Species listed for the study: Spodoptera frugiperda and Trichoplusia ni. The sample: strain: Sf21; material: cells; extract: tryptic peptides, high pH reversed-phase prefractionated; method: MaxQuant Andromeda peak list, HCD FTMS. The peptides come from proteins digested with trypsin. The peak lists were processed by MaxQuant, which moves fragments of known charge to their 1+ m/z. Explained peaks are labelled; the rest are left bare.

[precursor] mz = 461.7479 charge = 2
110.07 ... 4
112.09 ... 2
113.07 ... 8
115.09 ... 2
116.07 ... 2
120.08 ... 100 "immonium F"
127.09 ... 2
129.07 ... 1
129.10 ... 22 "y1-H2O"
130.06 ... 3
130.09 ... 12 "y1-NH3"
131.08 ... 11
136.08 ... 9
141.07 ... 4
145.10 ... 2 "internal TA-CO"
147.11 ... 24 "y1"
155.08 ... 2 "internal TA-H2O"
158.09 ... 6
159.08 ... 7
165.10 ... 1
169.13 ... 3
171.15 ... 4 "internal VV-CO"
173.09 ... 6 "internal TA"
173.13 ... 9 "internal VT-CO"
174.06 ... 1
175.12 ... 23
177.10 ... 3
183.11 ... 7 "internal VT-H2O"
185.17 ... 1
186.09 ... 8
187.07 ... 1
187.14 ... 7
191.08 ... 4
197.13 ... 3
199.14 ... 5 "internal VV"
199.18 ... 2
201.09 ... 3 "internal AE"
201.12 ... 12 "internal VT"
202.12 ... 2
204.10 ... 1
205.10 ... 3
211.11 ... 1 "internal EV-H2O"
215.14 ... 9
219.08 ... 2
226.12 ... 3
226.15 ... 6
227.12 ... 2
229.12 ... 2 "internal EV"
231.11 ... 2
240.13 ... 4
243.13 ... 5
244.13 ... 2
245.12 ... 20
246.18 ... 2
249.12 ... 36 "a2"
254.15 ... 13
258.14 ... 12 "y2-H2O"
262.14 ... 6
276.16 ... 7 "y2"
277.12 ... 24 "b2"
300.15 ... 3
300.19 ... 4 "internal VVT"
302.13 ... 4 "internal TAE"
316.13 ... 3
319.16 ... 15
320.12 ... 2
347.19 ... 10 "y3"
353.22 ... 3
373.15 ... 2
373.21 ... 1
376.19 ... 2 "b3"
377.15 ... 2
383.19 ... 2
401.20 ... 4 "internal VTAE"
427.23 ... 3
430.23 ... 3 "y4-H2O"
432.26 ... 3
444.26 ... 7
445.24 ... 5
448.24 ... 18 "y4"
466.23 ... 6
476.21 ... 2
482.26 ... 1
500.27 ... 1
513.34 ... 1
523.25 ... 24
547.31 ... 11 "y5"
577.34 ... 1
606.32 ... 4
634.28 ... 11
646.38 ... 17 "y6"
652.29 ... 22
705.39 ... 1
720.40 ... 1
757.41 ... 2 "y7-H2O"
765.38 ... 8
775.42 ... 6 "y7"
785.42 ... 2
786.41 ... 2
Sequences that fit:
#1 FEVVTAEK (99%)
PTMs: none
Elemental formula: C42H67N9O14
Precursor error: +0.5 ppm
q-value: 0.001
Precursor neutral mass: 921.481 Da